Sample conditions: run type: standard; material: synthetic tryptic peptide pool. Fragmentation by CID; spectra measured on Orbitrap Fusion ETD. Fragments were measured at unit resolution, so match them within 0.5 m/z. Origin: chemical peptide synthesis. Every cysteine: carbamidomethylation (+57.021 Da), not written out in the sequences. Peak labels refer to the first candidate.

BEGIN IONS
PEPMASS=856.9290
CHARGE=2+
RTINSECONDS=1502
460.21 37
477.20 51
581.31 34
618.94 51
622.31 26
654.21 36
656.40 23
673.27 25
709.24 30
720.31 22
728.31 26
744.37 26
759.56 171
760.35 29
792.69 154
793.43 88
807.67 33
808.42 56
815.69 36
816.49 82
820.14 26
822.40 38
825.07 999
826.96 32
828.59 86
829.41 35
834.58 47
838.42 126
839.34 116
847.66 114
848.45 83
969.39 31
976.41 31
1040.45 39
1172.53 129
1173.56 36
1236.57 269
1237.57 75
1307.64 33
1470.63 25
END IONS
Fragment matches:
* 1236.57 = y11
* 792.69 = y14²⁺
* 847.66 = p-H2O²⁺
* 1237.57 = y11 isotope
* 618.94 = y11²⁺
* 1040.45 = y9
* 822.40 = y7
* 460.21 = b4-NH3
* 654.21 = y12²⁺
* 581.31 = y5
* 1307.64 = y12
* 976.41 = a9
* 969.39 = y8
* 709.24 = y6
* 744.37 = b7
* 673.27 = b6
* 1470.63 = y13
* 656.40 = b6-NH3
ID: KNYAPVAM[Oxidation]LQSAM[Oxidation]TR
Assignment confidence: near certain
Modifications: oxidation on M8 and oxidation on M13; Precursor mass error: +2.9 ppm; Share of listed intensity explained: 32%; Residues whose order the peaks leave open: P5-V6, S11-R15